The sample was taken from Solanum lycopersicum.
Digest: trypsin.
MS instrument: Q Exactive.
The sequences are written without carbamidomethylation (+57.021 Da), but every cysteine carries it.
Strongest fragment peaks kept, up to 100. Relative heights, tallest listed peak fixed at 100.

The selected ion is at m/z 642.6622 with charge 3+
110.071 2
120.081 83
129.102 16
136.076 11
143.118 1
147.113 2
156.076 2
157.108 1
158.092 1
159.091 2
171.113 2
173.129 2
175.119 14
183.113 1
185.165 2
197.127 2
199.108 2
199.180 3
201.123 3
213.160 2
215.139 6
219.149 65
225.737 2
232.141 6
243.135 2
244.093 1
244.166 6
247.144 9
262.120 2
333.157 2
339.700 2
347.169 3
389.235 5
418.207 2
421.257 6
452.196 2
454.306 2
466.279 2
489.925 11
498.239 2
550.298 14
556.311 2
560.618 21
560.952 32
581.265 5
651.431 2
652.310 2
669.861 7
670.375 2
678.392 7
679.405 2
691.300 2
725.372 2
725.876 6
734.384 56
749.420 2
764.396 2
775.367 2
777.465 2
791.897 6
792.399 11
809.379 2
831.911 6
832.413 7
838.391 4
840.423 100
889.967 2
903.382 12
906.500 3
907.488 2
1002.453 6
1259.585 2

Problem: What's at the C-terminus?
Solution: Arginine, i.e. R.

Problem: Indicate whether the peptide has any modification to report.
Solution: None to report.

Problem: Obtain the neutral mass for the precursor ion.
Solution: By the relation M = (m/z − 1.00728) × 3, M is 1924.965 Da.

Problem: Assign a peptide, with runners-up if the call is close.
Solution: FVPDERFEEVKEFVR (confidence 0.99)

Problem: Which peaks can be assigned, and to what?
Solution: y1 = 175.119; y3 = 421.257; y4 = 550.298; y5 = 678.392; y5++ = 339.700; y6 = 777.465; y6++ = 389.235; y7 = 906.500; y10++ = 669.861; y11++ = 734.384; y12++ = 791.897; y13++ = 840.423; y13+++ = 560.618; b2 = 247.144; y1-H2O = 157.108; y1-NH3 = 158.092; y11-H2O++ = 725.372; y11-NH3++ = 725.876; y13-NH3++ = 831.911; a2 = 219.149; int(VP) = 197.127; immonium F = 120.081; y13+++ iso1 = 560.952; y12++ iso1 = 792.399; y13-NH3++ iso1 = 832.413